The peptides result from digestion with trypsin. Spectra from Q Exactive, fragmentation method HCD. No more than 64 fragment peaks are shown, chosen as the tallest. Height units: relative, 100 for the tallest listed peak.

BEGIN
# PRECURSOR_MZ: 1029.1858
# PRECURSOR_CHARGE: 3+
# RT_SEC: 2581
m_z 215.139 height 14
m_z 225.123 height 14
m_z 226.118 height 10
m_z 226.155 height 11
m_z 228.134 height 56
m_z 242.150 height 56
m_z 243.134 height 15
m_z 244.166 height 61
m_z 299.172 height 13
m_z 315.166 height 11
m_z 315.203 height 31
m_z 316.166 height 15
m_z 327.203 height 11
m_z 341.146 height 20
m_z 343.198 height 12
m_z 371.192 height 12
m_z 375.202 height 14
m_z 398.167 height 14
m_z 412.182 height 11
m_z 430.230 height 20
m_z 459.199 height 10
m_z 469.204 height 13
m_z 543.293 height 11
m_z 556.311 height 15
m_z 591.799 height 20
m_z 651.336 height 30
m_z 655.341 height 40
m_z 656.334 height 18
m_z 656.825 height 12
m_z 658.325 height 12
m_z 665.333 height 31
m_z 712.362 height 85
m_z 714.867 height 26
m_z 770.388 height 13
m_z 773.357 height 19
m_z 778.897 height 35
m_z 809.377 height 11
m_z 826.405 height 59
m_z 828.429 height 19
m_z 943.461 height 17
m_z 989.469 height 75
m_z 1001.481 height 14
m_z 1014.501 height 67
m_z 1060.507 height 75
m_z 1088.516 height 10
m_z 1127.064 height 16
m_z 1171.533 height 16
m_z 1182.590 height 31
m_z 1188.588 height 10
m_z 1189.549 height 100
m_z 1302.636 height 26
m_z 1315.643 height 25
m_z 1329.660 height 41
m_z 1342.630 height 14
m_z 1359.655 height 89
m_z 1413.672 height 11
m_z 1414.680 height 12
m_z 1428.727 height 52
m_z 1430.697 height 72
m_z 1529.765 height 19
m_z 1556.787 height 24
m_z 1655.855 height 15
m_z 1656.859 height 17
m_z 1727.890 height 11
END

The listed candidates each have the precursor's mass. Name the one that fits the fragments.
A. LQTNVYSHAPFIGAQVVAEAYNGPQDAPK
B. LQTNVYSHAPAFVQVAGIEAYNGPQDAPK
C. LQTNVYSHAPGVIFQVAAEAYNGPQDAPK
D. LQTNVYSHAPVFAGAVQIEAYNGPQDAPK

Option B: LQTNVYSHAPAFVQVAGIEAYNGPQDAPK. The b and y ions that match come to 17 for A, 28 for B, 17 for C and 23 for D.

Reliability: almost certain, 99%
Assignments: y(11) = 1189.549; y(13) = 1359.655; y(7) = 712.362; y(10) = 1060.507; y(9) = 989.469; y(14) = 1430.697; b(9) = 1014.501; y(2) = 244.166; y(8) = 826.405; int VQ = 228.134; b(2) = 242.150; b(13) = 1428.727; b(12) = 1329.660; y(6) = 655.341; b(14)^2 = 778.897; b(11) = 1182.590; y(3) = 315.203; b(12)^2 = 665.333; b(13)^2 = 714.867; y(12) = 1302.636; b(14) = 1556.787; int PQD = 341.146; b(11)^2 = 591.799; y(4) = 430.230; b(15)^2 = 828.429; y(15) = 1529.765; b(12)-H2O^2 = 656.334; b(8) = 943.461; b(15) M+1 = 1656.859; y(11)-H2O = 1171.533; int PAF = 316.166; b(15) = 1655.855; b(5) = 556.311; int IE = 243.134; int IE-CO = 215.139; int GPQD = 398.167; int FVQ = 375.202; y(13)-NH3 = 1342.630; b(2)-NH3 = 225.123; int QVA = 299.172; b(14)-NH3^2 = 770.388; int AGIE = 371.192; b(12)-NH3^2 = 656.825; y(14)-NH3 M+1 = 1414.680; b(3) = 343.198; y(2)-H2O = 226.155; y(8)-NH3 = 809.377; int TNV = 315.166; int VQV = 327.203; int PQDA = 412.182; y(14)-NH3 = 1413.672; int PAFVQ = 543.293; int PQ = 226.118; int YSHA = 459.199